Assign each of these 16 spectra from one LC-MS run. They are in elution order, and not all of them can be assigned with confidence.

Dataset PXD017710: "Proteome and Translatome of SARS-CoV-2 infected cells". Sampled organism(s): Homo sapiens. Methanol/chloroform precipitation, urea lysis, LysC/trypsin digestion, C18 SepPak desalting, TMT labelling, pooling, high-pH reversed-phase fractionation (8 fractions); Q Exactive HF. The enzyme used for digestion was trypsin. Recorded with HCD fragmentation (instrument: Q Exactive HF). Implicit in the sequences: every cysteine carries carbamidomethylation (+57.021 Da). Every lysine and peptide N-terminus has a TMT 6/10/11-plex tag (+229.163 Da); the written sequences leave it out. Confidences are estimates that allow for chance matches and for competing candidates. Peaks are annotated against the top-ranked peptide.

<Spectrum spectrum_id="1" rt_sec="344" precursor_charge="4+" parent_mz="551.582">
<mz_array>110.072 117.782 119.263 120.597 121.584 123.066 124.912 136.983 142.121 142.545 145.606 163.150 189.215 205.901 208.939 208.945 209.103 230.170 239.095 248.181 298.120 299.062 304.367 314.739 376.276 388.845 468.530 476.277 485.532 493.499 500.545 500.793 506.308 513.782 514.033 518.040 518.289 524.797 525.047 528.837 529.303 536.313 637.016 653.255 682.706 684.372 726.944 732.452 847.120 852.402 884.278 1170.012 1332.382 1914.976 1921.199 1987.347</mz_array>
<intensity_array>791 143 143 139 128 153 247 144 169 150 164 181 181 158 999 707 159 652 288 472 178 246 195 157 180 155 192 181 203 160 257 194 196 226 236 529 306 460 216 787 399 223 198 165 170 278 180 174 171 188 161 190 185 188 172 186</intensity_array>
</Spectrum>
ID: no confident match

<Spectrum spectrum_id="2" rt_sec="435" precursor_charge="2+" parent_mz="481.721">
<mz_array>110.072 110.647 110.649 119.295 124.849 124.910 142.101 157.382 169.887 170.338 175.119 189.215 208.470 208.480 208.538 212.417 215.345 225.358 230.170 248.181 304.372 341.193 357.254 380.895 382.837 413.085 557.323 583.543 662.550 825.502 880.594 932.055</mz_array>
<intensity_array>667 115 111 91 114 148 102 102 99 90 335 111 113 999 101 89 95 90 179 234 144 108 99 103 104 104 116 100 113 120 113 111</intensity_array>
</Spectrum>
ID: unknown

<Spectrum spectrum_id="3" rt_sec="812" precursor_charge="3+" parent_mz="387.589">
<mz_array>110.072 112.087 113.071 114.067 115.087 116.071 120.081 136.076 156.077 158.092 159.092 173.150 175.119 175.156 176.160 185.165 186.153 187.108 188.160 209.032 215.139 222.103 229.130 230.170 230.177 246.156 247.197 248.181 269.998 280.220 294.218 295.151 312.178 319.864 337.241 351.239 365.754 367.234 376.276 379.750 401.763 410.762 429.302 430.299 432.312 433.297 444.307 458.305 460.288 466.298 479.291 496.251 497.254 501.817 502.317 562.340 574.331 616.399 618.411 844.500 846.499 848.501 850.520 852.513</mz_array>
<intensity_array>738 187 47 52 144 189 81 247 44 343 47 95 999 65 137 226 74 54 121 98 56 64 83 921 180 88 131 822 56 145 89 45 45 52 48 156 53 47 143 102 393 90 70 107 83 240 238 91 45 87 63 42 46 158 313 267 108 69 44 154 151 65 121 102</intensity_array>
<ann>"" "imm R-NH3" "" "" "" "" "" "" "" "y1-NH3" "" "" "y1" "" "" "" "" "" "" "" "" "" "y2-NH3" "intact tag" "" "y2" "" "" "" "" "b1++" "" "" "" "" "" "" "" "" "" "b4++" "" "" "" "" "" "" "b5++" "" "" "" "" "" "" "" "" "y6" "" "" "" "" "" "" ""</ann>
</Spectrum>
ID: KGASLAR (prob. 55%)

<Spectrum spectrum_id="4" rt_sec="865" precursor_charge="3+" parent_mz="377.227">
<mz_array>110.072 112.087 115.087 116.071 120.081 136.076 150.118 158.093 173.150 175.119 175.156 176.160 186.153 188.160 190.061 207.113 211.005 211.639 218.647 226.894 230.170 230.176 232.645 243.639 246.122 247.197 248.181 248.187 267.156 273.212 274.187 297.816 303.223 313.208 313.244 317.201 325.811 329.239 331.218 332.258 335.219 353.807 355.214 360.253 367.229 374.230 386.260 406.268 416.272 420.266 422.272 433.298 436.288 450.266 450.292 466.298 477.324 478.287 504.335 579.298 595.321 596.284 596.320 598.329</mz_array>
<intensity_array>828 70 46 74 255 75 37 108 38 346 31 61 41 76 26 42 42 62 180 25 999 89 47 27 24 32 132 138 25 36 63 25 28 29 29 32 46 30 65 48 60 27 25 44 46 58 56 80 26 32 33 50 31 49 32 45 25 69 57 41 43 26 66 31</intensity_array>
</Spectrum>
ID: none found

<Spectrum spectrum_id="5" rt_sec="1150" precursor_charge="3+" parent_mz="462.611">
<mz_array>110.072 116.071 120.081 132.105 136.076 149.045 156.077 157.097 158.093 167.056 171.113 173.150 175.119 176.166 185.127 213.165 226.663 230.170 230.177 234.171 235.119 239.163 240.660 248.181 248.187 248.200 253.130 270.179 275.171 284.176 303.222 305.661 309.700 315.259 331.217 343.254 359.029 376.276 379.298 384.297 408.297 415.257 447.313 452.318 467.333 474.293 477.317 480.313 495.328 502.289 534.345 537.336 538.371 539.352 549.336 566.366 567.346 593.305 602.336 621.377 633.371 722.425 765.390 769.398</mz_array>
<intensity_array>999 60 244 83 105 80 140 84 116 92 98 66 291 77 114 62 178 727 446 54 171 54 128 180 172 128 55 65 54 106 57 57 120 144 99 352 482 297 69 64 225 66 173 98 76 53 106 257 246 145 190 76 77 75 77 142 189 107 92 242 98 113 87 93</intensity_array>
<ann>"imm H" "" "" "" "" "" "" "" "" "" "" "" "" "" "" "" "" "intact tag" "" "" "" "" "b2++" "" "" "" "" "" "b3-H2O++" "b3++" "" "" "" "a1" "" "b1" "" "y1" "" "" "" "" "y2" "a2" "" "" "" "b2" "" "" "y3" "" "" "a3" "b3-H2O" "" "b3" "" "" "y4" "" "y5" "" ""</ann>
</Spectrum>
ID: LHSPTSSAK (prob. 99%)
Cleavages seen: 8 of 8; Protein match: TBC1 domain family member 8B (TBC1D8B, Q0IIM8); Taxon: Homo sapiens

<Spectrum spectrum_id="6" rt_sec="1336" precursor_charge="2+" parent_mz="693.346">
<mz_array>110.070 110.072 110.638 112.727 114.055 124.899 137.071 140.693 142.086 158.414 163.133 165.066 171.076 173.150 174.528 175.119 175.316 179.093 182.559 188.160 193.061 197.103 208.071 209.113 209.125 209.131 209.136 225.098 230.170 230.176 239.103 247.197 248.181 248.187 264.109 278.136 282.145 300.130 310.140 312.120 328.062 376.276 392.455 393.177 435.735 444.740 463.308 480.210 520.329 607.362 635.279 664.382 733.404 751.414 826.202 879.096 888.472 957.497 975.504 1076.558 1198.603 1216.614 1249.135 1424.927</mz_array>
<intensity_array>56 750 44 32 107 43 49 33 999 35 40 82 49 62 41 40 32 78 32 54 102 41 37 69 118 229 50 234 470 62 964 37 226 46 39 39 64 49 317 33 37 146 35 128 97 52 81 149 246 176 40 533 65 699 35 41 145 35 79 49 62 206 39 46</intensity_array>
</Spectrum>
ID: no confident match

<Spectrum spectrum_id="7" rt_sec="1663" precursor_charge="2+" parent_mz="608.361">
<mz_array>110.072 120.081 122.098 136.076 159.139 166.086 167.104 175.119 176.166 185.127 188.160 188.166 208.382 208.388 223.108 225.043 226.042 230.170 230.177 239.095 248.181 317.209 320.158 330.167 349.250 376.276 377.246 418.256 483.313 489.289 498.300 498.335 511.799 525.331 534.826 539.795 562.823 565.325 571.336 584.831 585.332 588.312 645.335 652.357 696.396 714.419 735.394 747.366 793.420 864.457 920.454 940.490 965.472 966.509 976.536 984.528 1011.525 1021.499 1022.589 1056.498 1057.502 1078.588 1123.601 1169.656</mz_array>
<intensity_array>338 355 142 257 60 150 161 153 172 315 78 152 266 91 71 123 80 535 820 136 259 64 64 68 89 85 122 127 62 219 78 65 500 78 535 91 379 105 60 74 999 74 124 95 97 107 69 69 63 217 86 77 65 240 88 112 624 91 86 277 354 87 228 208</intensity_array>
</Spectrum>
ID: unidentified

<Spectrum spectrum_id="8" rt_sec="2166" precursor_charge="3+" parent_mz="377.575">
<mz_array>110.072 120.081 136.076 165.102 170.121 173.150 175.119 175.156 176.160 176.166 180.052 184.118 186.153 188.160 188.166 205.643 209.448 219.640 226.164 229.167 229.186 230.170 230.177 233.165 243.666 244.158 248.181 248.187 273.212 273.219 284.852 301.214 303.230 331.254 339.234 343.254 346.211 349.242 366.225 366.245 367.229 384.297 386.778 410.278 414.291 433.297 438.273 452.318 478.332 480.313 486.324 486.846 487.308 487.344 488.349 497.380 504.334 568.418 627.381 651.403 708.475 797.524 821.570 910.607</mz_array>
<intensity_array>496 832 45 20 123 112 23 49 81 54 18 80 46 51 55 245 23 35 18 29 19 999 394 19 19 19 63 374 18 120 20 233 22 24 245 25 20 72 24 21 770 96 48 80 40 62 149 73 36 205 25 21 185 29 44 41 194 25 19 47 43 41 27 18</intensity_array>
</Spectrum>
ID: unknown

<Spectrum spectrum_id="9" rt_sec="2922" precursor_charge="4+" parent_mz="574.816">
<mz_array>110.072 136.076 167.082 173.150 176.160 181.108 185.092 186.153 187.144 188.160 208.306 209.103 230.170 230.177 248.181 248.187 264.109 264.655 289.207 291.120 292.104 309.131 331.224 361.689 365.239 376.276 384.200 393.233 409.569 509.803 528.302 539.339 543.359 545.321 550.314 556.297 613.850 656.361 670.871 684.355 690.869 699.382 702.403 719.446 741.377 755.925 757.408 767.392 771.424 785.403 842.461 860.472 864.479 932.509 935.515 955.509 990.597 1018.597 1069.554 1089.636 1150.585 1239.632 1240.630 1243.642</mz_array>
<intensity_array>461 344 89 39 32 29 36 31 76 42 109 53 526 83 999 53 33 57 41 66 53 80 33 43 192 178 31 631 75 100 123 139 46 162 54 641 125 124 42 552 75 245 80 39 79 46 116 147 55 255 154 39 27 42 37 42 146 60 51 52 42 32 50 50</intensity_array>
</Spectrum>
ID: no peptide assigned

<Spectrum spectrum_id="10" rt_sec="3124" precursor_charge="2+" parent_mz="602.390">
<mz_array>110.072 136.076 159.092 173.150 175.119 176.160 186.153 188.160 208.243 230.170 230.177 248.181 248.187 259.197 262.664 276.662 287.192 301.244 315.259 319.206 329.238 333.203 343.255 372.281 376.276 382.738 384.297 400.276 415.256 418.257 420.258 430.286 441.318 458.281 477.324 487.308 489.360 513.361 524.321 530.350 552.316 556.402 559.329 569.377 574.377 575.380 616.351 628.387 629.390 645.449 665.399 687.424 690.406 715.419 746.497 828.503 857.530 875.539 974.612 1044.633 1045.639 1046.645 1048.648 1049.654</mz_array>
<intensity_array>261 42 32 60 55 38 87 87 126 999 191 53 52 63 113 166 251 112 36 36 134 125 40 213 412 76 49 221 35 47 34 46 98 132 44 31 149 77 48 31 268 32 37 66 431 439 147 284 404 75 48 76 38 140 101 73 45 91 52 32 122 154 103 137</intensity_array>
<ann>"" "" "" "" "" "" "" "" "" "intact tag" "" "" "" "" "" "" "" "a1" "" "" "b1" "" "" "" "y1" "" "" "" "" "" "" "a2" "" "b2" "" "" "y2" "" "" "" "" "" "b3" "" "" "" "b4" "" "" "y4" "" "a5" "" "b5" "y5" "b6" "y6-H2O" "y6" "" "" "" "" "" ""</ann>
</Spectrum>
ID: VETGVLK (prob. 85%)
Cleavages seen: 6 of 6

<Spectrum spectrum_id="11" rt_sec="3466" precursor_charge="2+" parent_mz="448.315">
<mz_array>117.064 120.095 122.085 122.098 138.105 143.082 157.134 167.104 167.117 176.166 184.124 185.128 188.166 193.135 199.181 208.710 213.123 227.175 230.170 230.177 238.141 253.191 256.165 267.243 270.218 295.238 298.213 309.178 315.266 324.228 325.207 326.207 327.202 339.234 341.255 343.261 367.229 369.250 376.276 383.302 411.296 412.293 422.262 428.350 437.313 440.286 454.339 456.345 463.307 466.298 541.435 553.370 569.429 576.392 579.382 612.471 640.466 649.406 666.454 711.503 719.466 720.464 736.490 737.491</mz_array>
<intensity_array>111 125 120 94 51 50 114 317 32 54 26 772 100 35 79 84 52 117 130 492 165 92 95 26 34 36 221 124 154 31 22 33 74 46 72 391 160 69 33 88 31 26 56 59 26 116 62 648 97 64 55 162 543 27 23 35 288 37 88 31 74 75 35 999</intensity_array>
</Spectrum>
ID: no reliable match

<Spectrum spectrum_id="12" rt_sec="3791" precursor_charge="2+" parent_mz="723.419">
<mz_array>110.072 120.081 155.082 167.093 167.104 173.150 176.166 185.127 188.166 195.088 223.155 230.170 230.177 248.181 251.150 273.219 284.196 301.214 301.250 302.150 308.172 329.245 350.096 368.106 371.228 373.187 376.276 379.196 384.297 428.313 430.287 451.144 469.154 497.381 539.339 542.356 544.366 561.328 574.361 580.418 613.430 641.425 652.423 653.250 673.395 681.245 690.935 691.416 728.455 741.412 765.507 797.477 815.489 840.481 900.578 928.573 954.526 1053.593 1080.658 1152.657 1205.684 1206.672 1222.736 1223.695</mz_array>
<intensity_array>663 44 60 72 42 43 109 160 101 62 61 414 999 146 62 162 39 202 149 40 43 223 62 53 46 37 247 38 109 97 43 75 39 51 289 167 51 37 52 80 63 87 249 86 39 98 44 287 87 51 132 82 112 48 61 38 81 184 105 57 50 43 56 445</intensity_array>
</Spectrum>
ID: unassigned

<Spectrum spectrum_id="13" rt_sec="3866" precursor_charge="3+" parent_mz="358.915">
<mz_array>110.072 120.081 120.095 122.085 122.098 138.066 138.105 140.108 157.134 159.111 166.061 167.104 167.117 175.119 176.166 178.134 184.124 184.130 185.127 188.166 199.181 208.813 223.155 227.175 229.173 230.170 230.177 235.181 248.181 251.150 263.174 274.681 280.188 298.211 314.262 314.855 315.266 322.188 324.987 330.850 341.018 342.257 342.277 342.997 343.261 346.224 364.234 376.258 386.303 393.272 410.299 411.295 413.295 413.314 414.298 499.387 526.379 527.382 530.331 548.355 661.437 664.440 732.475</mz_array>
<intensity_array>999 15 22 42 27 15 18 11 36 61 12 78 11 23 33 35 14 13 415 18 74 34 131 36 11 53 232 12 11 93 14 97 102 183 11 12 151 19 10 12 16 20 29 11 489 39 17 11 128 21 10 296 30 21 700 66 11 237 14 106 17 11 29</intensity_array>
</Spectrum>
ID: no reliable match

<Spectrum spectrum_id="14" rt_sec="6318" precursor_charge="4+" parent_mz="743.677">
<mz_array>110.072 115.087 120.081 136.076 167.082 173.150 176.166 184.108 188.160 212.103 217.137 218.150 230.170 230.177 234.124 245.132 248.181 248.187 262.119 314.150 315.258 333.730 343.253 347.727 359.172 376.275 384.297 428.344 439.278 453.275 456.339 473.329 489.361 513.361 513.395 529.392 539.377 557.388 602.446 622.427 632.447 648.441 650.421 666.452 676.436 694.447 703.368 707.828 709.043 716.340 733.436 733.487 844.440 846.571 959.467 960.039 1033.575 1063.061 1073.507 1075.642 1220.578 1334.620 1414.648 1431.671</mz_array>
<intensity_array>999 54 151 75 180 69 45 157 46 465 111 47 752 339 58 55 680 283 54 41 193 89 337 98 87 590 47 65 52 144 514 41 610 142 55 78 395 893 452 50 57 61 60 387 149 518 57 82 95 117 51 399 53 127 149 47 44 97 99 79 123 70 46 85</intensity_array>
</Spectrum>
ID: none found

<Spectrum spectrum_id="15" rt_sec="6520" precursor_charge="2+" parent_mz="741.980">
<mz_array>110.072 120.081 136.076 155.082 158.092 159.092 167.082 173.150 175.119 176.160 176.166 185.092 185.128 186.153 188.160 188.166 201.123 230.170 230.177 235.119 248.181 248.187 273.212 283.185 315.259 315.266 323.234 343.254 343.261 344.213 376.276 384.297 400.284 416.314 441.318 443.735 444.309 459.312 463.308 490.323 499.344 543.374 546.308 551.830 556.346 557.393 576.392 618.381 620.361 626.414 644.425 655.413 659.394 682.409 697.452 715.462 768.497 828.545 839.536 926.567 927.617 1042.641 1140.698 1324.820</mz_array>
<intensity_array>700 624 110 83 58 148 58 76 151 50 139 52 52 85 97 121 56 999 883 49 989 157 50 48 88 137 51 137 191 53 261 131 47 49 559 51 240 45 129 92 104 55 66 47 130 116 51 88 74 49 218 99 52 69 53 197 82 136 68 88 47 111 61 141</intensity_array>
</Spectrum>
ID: no confident match

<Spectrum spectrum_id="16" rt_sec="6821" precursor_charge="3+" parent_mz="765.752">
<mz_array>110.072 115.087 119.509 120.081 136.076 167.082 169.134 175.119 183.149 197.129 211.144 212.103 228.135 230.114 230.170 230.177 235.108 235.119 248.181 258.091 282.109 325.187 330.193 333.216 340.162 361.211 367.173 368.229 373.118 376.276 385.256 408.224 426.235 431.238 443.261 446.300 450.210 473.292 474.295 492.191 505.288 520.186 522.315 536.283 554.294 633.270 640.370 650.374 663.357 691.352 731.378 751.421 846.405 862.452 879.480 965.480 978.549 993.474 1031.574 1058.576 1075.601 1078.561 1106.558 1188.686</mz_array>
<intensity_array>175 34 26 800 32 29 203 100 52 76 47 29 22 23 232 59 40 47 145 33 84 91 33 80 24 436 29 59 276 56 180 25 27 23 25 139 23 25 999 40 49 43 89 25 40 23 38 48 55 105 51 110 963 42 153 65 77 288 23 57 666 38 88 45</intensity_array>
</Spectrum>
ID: unidentified